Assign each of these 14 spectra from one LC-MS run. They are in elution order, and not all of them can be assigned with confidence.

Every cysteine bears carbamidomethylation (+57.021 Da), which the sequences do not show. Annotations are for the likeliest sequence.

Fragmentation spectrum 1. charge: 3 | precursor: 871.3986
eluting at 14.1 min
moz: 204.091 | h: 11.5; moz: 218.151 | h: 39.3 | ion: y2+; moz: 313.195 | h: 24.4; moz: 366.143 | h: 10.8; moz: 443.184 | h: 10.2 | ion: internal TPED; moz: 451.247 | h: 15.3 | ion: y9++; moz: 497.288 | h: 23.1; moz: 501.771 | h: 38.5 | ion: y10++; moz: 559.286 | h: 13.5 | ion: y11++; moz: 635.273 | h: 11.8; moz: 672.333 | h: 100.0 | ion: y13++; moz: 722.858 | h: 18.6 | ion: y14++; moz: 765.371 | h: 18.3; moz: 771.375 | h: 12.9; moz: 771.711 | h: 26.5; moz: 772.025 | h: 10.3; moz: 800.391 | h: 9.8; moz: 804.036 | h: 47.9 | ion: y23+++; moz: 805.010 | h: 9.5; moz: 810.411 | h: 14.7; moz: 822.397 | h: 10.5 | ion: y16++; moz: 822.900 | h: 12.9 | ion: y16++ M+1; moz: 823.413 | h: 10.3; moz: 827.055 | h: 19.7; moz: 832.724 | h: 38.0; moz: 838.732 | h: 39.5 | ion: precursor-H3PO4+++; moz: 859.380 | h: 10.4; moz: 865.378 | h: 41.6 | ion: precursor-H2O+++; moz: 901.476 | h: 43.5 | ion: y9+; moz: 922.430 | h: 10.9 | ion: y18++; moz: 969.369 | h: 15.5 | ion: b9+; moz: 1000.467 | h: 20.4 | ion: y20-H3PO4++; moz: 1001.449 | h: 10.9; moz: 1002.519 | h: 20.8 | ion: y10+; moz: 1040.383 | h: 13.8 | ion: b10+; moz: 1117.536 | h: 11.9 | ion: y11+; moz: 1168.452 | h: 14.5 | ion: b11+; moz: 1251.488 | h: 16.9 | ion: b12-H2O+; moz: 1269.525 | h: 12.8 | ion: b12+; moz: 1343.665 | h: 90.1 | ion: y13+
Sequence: DSPSKS(+79.97)SAEAQTPEDTPNKSGAEAK (0.40); alternatively DSPSKSS(+79.97)AEAQTPEDTPNKSGAEAK (0.30); alternatively DS(+79.97)PSKSSAEAQTPEDTPNKSGAEAK (0.15); alternatively DSPS(+79.97)KSSAEAQTPEDTPNKSGAEAK (0.05)

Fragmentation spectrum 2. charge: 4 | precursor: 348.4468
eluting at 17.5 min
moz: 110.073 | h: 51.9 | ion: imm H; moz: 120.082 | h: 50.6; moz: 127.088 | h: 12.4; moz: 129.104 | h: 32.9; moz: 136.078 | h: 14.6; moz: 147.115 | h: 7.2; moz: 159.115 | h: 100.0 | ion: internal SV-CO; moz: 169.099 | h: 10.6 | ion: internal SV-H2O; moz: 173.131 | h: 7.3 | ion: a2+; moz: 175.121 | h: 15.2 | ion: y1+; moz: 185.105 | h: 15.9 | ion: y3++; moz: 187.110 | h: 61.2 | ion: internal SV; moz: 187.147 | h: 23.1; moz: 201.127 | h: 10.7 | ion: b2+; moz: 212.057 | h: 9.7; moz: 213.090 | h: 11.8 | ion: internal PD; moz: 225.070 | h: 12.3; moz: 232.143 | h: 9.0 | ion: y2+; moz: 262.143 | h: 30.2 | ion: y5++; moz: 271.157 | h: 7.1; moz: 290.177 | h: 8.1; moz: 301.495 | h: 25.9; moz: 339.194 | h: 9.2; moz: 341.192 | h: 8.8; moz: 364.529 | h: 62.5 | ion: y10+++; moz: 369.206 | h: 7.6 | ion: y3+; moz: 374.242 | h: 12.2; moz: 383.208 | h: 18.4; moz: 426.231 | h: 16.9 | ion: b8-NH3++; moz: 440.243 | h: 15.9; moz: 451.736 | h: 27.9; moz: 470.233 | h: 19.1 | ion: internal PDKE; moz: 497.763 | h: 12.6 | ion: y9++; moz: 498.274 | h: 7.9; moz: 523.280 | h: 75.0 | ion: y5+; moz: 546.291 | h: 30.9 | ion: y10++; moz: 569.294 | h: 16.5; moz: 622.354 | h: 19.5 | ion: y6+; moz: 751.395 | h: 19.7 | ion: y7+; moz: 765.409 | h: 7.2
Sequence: LSVPDKEVPGHGR (0.99)
Chemical formula: C60H99N19O19
Calculated mass: 1389.7365 Da
Order taken from the database: L1-S2, D5-K6, P9-G10

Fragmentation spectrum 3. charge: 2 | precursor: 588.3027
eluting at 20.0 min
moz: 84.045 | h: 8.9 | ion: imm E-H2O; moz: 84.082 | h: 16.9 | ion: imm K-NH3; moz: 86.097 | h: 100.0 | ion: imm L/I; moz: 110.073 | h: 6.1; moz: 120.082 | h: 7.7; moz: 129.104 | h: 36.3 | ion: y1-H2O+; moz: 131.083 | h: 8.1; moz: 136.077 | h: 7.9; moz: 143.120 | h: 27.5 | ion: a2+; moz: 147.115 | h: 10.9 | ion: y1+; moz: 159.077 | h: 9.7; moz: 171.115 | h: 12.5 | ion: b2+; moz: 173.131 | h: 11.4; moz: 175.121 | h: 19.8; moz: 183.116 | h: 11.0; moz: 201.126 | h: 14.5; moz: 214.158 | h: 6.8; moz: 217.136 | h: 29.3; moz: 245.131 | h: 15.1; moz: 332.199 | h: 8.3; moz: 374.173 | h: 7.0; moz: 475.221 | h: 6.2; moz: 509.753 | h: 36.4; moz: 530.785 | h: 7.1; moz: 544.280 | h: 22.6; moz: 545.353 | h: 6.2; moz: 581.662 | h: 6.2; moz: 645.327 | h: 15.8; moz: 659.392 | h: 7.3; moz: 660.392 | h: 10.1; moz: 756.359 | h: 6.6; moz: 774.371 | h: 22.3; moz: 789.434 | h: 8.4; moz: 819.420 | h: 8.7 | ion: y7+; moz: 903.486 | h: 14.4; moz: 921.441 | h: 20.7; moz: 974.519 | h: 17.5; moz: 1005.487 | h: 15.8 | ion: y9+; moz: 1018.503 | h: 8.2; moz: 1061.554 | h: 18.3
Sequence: AVGELTDEDVK (0.30); alternatively anything else (0.70)

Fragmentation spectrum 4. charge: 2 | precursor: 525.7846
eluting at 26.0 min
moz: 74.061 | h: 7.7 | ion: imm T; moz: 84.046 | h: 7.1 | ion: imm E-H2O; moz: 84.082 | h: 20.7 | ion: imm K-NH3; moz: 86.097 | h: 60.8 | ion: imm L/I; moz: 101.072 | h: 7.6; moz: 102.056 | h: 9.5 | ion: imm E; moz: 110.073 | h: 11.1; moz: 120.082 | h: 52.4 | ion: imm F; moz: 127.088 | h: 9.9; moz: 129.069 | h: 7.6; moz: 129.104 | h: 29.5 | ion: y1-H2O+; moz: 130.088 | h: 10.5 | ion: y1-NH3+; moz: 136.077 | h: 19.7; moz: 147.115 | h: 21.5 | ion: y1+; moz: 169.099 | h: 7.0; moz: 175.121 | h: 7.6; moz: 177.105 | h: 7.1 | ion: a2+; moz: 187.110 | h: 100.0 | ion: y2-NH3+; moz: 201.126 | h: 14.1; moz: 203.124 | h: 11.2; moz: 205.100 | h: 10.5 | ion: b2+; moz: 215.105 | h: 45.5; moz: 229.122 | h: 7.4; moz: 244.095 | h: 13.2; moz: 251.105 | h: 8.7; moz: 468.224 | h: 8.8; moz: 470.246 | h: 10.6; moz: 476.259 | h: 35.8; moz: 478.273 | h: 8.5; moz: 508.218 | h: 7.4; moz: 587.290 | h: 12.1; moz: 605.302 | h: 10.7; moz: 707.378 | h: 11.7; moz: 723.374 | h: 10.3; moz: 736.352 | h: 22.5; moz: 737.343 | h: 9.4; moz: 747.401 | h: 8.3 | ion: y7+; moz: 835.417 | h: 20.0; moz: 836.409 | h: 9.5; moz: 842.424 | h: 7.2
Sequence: FGVEETAIGK (0.30); alternatively anything else (0.70)

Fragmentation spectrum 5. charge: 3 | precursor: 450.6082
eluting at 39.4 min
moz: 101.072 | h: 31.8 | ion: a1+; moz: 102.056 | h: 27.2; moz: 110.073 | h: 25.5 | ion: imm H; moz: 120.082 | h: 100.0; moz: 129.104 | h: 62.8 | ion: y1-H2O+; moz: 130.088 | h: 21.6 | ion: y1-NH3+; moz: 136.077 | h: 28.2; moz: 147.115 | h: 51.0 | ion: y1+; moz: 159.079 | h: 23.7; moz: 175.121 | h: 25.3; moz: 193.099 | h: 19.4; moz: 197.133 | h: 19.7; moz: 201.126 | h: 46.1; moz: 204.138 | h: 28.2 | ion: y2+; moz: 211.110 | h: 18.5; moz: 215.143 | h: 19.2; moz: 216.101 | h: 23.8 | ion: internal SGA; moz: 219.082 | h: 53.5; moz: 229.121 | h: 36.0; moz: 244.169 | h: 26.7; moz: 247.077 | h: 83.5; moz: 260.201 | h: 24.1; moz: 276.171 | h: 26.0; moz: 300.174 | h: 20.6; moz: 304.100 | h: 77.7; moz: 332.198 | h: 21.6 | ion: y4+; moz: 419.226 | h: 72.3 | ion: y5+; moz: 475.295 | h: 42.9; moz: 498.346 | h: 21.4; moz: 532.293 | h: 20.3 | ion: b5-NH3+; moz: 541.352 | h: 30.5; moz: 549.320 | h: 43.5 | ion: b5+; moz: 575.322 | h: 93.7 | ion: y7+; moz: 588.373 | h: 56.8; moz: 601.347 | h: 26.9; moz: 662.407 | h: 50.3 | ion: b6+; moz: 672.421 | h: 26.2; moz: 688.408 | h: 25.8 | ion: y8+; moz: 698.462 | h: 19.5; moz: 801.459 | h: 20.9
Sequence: QGHLLLIGVSGAGK (0.99)
Chemical formula: C60H104N18O17
Calculated mass: 1348.7827 Da
Order taken from the database: Q1-L5, G8-V9, G11-A12

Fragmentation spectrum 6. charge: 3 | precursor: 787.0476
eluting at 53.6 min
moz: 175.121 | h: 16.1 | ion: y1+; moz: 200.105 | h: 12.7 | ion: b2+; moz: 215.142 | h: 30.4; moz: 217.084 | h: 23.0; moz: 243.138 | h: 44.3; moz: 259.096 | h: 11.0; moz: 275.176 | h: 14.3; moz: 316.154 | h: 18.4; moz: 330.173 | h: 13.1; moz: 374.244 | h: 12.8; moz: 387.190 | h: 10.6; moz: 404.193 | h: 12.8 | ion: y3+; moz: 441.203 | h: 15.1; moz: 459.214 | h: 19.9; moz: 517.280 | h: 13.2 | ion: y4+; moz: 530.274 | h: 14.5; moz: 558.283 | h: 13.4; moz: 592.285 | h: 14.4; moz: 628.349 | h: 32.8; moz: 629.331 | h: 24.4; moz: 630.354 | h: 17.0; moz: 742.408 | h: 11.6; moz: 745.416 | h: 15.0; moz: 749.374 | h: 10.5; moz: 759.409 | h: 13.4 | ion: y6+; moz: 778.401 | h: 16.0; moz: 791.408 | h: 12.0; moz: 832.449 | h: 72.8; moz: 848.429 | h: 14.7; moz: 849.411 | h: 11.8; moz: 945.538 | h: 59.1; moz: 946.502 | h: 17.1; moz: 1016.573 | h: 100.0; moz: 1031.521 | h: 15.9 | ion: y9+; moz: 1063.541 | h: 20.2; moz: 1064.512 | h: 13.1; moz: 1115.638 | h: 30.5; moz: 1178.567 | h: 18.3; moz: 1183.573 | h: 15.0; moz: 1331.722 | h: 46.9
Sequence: AQLEEELEEEQGNTELINDR (0.90)
Chemical formula: C96H155N27O42
Calculated mass: 2358.0823 Da
Order taken from the database: A1-Q2, L3-Q11, G12-T14, E15-L16, N18-D19

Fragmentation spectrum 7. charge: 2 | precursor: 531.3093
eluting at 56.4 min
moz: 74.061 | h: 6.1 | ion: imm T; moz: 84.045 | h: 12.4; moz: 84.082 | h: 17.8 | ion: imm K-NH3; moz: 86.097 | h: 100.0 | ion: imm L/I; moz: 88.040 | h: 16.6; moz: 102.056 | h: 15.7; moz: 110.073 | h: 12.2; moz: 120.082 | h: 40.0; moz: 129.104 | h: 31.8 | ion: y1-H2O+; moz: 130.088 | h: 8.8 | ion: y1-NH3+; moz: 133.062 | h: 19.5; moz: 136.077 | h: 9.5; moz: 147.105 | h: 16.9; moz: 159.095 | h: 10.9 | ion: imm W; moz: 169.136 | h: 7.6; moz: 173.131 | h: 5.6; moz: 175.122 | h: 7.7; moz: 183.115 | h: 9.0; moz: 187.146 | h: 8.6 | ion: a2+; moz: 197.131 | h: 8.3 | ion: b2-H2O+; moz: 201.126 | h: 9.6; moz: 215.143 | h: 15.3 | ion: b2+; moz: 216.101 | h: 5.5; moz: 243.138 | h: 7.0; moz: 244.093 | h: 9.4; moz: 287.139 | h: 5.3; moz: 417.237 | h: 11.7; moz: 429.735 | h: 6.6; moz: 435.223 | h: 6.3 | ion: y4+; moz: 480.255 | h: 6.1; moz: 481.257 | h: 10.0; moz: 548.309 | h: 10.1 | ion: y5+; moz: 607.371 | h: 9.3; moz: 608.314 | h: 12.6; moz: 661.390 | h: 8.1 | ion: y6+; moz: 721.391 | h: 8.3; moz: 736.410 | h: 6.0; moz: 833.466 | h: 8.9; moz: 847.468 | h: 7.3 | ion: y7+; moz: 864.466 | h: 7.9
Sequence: LTWILSSNK (0.85); alternatively anything else (0.15)
Chemical formula: C49H80N12O14
Calculated mass: 1060.5917 Da
Order taken from the database: L1-T2, S6-K9

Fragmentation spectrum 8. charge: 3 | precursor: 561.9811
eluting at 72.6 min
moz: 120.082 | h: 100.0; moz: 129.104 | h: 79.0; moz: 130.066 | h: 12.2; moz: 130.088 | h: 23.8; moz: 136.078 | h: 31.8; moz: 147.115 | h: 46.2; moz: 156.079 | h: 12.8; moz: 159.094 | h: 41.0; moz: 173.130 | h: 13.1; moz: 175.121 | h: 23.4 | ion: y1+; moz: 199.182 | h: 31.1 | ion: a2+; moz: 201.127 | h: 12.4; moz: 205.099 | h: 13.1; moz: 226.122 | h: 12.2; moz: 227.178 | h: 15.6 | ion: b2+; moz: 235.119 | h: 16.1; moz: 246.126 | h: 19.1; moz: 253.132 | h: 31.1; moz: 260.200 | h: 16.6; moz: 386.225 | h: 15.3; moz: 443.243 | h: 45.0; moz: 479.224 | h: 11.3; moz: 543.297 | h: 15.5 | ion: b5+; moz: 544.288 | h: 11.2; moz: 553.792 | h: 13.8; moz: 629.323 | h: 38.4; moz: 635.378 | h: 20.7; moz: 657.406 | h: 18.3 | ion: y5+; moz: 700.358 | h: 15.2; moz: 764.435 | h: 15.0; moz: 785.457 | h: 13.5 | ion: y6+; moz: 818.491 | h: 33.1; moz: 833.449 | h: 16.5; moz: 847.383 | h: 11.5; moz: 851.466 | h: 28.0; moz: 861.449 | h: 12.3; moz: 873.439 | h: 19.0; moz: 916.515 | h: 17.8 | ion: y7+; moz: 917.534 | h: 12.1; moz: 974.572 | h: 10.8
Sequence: LIMANPQMQQLIQR (0.85); alternatively anything else (0.15)
Chemical formula: C72H126N22O20S2
Calculated mass: 1682.8960 Da
Order taken from the database: M3-N5, P6-Q7, Q10-Q13

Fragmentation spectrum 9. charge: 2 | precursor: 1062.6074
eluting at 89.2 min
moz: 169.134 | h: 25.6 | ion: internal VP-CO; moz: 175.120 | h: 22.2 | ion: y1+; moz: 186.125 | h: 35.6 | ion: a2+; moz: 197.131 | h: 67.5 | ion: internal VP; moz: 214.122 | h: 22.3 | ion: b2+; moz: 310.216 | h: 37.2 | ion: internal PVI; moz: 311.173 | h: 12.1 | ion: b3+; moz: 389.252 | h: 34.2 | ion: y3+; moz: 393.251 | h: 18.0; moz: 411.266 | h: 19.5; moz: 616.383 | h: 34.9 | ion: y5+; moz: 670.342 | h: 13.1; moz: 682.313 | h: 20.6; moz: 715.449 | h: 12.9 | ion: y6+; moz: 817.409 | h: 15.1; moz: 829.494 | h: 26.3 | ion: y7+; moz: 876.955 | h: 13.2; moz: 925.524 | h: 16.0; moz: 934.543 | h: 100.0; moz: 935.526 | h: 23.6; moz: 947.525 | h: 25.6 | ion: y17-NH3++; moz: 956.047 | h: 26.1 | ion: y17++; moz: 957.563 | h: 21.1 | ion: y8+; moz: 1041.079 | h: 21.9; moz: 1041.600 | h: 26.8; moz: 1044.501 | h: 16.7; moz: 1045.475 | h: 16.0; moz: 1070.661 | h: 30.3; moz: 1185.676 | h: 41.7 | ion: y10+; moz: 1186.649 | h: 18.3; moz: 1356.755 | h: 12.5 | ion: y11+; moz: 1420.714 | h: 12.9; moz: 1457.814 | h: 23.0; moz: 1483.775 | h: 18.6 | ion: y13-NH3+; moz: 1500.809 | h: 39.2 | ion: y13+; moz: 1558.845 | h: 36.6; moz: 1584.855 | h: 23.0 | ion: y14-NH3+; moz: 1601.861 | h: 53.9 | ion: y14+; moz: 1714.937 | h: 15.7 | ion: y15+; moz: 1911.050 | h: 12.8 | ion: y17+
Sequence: NVPVITGSK(+43.01)DLQNVNITLR (0.90)
Chemical formula: C91H158N28O30
Calculated mass: 2123.1699 Da
Order taken from the database: N1-V2, G7-S8, D10-L11, N15-I16, T17-L18

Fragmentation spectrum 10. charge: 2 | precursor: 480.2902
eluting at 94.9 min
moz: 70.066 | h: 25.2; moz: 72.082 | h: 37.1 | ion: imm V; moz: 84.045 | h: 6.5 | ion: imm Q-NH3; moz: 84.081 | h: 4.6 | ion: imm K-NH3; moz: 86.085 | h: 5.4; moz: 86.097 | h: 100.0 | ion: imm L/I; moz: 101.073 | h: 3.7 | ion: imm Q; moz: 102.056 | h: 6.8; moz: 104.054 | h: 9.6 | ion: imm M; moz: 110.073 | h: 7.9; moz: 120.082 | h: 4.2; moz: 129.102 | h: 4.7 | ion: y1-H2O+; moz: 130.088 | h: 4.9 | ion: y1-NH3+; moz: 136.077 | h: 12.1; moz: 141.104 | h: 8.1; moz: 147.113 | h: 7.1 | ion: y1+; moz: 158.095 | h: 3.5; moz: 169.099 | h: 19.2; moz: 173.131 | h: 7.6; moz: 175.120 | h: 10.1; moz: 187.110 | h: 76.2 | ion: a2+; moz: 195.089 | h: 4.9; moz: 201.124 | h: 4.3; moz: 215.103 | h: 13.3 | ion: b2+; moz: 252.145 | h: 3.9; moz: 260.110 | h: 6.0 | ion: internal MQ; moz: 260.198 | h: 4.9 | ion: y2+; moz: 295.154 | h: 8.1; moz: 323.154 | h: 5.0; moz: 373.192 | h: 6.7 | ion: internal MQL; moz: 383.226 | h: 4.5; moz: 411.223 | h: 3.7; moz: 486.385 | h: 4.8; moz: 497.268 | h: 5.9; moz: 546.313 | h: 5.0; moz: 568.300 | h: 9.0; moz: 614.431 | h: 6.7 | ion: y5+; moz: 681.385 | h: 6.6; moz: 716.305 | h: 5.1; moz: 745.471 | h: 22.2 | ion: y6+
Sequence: DVMQLLLK (0.45); alternatively anything else (0.55)

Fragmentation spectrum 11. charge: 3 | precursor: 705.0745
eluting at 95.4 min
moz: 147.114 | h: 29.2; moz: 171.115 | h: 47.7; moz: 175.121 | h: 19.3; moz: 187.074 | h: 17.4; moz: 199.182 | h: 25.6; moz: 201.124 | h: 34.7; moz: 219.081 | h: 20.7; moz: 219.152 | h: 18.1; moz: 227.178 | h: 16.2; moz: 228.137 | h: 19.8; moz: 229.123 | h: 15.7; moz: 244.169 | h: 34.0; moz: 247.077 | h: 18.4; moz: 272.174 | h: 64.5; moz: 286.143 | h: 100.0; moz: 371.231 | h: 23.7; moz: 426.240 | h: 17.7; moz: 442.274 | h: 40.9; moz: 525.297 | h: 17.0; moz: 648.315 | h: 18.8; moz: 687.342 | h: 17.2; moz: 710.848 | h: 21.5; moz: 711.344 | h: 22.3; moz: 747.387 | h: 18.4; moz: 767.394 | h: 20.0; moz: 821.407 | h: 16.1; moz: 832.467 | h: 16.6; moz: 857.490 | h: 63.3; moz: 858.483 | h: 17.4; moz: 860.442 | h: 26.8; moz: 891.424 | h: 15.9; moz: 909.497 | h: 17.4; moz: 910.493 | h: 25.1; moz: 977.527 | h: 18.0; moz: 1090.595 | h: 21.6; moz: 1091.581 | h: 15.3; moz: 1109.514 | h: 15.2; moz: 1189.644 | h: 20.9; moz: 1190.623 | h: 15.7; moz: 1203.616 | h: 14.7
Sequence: none found

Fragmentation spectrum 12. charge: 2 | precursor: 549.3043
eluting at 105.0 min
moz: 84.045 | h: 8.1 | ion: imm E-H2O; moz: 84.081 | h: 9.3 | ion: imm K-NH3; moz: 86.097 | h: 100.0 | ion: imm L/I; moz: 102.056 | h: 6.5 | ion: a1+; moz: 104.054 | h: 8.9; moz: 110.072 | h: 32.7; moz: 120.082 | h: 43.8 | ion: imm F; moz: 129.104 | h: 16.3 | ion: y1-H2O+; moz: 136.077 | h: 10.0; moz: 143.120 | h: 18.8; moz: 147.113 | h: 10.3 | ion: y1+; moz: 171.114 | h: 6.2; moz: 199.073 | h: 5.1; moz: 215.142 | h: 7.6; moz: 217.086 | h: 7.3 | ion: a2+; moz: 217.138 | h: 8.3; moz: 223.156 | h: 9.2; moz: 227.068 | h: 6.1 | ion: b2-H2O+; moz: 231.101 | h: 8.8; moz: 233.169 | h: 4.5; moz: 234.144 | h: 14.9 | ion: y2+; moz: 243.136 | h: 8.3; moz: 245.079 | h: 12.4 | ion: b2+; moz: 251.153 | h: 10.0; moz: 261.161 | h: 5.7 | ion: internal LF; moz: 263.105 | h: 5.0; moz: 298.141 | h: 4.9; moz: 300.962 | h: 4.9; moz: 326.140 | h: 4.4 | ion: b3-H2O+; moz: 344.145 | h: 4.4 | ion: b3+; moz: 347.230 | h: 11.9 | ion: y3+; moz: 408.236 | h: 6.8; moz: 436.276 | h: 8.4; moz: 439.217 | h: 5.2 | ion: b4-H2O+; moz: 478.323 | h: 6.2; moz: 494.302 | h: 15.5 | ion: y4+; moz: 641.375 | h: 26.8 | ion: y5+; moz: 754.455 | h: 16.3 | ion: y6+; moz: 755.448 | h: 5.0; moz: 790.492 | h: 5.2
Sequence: EDVLFFLSK (0.99)
Chemical formula: C53H80N10O15
Calculated mass: 1096.5805 Da
Order taken from the database: E1-D2

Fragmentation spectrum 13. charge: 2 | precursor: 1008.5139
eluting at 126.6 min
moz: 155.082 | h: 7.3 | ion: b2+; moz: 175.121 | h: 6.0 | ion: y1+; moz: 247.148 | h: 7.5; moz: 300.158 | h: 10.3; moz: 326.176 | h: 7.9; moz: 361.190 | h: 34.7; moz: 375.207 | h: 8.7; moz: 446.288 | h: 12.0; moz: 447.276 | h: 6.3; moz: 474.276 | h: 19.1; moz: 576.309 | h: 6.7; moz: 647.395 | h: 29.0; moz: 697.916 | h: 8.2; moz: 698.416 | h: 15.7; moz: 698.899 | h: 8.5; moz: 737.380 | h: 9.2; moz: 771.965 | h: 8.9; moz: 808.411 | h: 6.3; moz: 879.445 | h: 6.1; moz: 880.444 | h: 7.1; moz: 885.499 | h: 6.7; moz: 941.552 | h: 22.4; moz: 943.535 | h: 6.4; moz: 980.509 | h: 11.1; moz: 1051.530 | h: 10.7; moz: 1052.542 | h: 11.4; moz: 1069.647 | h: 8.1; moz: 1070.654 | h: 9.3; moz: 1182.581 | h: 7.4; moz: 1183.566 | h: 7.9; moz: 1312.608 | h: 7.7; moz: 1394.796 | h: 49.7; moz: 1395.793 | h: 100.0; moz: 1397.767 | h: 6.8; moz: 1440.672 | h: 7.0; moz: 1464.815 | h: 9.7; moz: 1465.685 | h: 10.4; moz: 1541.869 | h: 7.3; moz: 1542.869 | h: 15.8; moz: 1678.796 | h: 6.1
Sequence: GPLAGGVTTFVALYDYESR (0.20); alternatively TRGDSRPAEAGEAAAGKSER (0.15); alternatively anything else (0.65)

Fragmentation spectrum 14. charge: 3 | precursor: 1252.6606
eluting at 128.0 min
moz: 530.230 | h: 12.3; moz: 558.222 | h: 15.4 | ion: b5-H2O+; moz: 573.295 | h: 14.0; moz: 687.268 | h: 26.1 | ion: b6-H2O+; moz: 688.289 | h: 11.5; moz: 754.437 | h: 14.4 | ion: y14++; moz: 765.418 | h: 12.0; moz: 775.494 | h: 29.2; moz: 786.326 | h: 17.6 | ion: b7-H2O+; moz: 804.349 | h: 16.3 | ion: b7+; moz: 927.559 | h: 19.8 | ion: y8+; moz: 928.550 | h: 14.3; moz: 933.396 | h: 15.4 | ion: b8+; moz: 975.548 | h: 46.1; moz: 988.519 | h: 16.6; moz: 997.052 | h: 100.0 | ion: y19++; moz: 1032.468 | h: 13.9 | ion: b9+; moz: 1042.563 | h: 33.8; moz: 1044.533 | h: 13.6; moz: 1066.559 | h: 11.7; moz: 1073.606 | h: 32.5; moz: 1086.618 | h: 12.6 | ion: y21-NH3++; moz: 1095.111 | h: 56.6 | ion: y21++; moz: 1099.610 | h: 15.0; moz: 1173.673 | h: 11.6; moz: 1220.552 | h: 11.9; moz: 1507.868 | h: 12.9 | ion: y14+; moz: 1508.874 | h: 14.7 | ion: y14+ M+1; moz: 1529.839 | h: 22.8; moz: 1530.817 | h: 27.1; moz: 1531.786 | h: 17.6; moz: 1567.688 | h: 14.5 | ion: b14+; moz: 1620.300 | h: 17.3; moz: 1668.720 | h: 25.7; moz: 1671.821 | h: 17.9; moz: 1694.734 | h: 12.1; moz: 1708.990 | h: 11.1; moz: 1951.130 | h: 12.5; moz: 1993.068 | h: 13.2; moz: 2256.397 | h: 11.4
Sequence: EEGPYEVEVTYDGVPVPGSPFPLEAVAPTKPSK(+43.01)VK (0.20); alternatively EEGPYEVEVTYDGVPVPGSPFPLEAVAPTK(+43.01)PSKVK (0.15); alternatively anything else (0.65)

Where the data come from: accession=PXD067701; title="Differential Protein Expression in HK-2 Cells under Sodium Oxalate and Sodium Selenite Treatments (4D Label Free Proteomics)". This one is from Homo sapiens. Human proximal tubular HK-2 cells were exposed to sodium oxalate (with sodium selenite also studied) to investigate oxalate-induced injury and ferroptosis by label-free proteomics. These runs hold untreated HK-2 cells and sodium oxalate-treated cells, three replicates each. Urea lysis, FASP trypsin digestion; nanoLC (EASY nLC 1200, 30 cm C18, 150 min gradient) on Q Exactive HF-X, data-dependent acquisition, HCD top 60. Sample details: strain: HK-2; material: cells. Protease: trypsin. Acquired with HCD fragmentation.